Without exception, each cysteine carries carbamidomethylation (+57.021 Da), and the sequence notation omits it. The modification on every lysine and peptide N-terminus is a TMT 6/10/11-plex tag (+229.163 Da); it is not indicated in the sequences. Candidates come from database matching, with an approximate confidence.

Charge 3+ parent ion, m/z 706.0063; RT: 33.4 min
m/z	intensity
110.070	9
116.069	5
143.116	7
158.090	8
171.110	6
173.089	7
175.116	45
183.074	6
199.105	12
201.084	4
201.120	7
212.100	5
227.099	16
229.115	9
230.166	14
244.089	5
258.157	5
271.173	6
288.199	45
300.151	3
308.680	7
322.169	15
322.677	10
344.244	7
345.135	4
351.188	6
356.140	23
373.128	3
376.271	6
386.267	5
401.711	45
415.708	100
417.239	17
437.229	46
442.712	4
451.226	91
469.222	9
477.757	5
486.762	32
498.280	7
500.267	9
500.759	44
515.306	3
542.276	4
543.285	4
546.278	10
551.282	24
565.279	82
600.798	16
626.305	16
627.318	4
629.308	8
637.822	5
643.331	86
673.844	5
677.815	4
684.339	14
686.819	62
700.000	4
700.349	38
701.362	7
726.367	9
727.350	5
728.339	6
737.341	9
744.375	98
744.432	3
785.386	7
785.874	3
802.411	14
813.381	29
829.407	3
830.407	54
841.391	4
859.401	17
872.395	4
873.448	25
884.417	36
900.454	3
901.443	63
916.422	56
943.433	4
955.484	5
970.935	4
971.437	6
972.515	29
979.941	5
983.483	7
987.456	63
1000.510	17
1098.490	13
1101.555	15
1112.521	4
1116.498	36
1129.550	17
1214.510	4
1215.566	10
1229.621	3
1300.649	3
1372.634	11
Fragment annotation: 175.116 = y1, 288.199 = y2, 417.239 = y3, 546.278 = y4, 643.331 = y5, 322.169 = y5²⁺, 744.375 = y6, 859.401 = y7, 916.422 = y8, 987.456 = y9, 1116.498 = y10, 1215.566 = y11, 386.267 = b1, 515.306 = b2, 258.157 = b2²⁺, 322.677 = b3²⁺, 701.362 = b4, 351.188 = b4²⁺, 830.407 = b5, 415.708 = b5²⁺, 901.443 = b6, 451.226 = b6²⁺, 1000.510 = b7, 500.759 = b7²⁺, 1129.550 = b8, 565.279 = b8²⁺, 600.798 = b9²⁺, 629.308 = b10²⁺, 1372.634 = b11, 686.819 = b11²⁺, 737.341 = b12²⁺, 785.874 = b13²⁺, 158.090 = y1-NH3, 271.173 = y2-NH3, 626.305 = y5-NH3, 726.367 = y6-H2O, 727.350 = y6-NH3, 841.391 = y7-H2O, 1098.490 = y10-H2O, 498.280 = b2-NH3, 627.318 = b3-NH3, 684.339 = b4-NH3, 813.381 = b5-NH3, 884.417 = b6-NH3, 442.712 = b6-NH3²⁺, 983.483 = b7-NH3, 1112.521 = b8-NH3, 677.815 = b11-H2O²⁺, 728.339 = b12-H2O²⁺, 802.411 = a5, 873.448 = a6, 972.515 = a7, 1101.555 = a8, 700.000 = prec-H2O³⁺, 143.116 = internal-AV-CO, 171.110 = internal-AV, 173.089 = internal-EA-CO, 183.074 = internal-EA-H2O, 199.105 = internal-TP, 201.084 = internal-EA, 201.120 = internal-VE-CO, 227.099 = internal-PE, 229.115 = internal-VE, 244.089 = internal-AGD, 300.151 = internal-EAV, 345.135 = internal-AGDT, 356.140 = internal-PEE, 373.128 = internal-EAGD, 469.222 = internal-PEEL, 230.166 = whole tag
Proposed peptide: REEGEAVEAGDTPEELR
Match probability: 0.99
Close rivals: n/a
Modifications: only the fixed ones
Molecular formula: C84[13C]4H143N24[15N]O35
Theoretical neutral mass: 2115.0283 Da
Explained intensity: 83%
Cleavages seen: 16 of 16
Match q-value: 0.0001
Organism: Mus musculus
Precursor neutral mass: 2114.997 Da

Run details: The sample material stems from Mus musculus. The sample: run type: fraction series; material: striatum; mixed conditions: vehicle + L-dopa and sitagliptin + L-dopa; fraction: fraction 01. The digest was prepared with trypsin. The peptide ions were fragmented by HCD; the mass spectrometer was Orbitrap Exploris 240.